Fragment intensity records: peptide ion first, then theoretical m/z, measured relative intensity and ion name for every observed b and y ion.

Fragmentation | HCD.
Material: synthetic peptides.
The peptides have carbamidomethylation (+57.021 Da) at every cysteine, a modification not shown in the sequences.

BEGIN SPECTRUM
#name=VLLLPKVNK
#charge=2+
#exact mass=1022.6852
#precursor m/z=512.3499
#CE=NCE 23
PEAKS
213.160|62 (b2);
326.244|52 (b3);
406.274|38 (y7²⁺);
439.328|13 (b4);
462.816|32 (y8²⁺);
585.372|89 (y5);
698.456|35 (y6);
811.540|100 (y7)
END SPECTRUM

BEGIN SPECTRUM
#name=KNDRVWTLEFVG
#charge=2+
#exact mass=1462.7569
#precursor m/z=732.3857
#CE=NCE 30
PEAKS
175.108|19 (y2);
322.176|8 (y3);
358.172|6 (b3);
400.214|2 (b6²⁺);
450.738|8 (b7²⁺);
507.280|23 (b8²⁺);
514.273|4 (b4);
571.801|100 (b9²⁺);
611.317|4 (y10²⁺);
613.342|6 (b5);
645.336|96 (b10²⁺);
694.870|27 (b11²⁺);
799.421|12 (b6);
900.469|8 (b7);
1013.553|12 (b8);
1106.599|1 (y9);
1142.595|47 (b9);
1289.664|20 (b10);
1335.669|2 (y11)
END SPECTRUM

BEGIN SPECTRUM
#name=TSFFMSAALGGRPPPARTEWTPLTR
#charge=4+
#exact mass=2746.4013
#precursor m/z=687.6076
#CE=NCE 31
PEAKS
175.119|11 (y1);
189.087|16 (b2);
294.179|2 (y5²⁺);
336.155|10 (b3);
483.224|4 (b4);
597.992|3 (y16³⁺);
635.687|6 (y17³⁺);
659.366|10 (y18³⁺);
683.045|20 (y19³⁺);
712.055|76 (y20³⁺);
755.736|100 (y21³⁺);
761.412|15 (y13²⁺);
773.430|5 (y6);
804.758|99 (y22³⁺);
853.781|63 (y23³⁺);
858.437|2 (b24³⁺);
882.792|12 (y24³⁺);
896.484|3 (y16²⁺);
1003.521|2 (y8)
END SPECTRUM

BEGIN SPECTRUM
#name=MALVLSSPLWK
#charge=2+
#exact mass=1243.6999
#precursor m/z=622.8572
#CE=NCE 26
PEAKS
147.113|4 (y1);
203.085|39 (b2);
316.169|60 (b3);
333.192|6 (y2);
415.237|25 (b4);
415.742|1 (y7²⁺);
446.276|1 (y3);
465.276|1 (y8²⁺);
521.818|3 (y9²⁺);
528.321|6 (b5);
543.329|12 (y4);
615.353|1 (b6);
630.361|15 (y5);
702.385|1 (b7);
717.393|55 (y6);
830.477|100 (y7);
912.522|1 (b9);
929.545|45 (y8);
1042.630|17 (y9);
1098.602|1 (b10);
1113.667|6 (y10)
END SPECTRUM

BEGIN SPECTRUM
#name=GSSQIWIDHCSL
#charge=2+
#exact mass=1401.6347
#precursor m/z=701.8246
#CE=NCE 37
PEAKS
110.071|50 (immonium H);
132.102|15 (y1);
145.061|44 (b2);
219.134|13 (y2);
360.151|27 (b4);
379.165|32 (y3);
473.235|13 (b5);
516.224|72 (y4);
631.250|75 (y5);
744.334|42 (y6);
930.414|100 (y7);
1043.498|26 (y8)
END SPECTRUM

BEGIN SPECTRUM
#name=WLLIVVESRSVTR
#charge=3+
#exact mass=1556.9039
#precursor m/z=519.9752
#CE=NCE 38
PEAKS
175.119|47 (y1);
300.171|21 (b2);
353.204|20 (y6²⁺);
417.725|5 (y7²⁺);
462.267|5 (y4);
467.259|8 (y8²⁺);
516.793|28 (y9²⁺);
573.336|42 (y10²⁺);
629.878|100 (y11²⁺);
686.420|43 (y12²⁺);
705.400|6 (y6)
END SPECTRUM